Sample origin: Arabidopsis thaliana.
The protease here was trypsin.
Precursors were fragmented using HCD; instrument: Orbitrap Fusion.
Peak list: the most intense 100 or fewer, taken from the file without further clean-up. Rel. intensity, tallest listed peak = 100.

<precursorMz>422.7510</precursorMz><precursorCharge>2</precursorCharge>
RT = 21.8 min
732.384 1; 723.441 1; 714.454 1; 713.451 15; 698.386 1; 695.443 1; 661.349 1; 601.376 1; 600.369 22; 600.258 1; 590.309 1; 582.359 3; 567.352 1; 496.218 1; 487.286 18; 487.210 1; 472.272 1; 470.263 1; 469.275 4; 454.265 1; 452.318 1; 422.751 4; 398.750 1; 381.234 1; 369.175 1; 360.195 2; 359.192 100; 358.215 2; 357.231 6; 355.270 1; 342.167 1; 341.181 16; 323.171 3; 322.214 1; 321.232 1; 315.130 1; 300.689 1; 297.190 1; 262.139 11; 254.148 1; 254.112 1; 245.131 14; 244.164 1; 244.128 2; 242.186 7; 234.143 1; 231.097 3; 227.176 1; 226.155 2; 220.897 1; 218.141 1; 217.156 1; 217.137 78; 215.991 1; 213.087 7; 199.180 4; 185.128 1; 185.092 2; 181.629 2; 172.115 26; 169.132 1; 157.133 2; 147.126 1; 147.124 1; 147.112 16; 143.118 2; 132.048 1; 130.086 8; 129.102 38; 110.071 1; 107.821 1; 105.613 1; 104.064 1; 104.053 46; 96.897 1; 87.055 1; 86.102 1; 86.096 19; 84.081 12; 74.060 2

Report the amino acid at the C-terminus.
K, that is, lysine.

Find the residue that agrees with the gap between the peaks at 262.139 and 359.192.
Between the peaks lies a gap of 97.053, matching proline (P), for which the residue mass is 97.053.

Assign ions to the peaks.
147.112 -> y1, 262.139 -> y2, 359.192 -> y3, 487.286 -> y4, 600.369 -> y5, 300.689 -> y5++, 713.451 -> y6, 357.231 -> y6++, 245.131 -> b2, 358.215 -> b3, 698.386 -> b6, 129.102 -> y1-H2O, 130.086 -> y1-NH3, 244.128 -> y2-H2O, 341.181 -> y3-H2O, 342.167 -> y3-NH3, 469.275 -> y4-H2O, 470.263 -> y4-NH3, 582.359 -> y5-H2O, 695.443 -> y6-H2O, 217.137 -> a2, 422.751 -> prec++, 185.092 -> int(PD-CO), 199.180 -> int(LL-CO), 213.087 -> int(PD), 226.155 -> int(KP), 227.176 -> int(LL), 242.186 -> int(LK), 355.270 -> int(LLK), 454.265 -> int(LKPD), 84.081 -> immonium K-NH3, 86.096 -> immonium L/I, 104.053 -> immonium M, 218.141 -> a2 iso1, 360.195 -> y3 iso1, 601.376 -> y5 iso1, 714.454 -> y6 iso1

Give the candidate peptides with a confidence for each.
  MLLKPDK	99%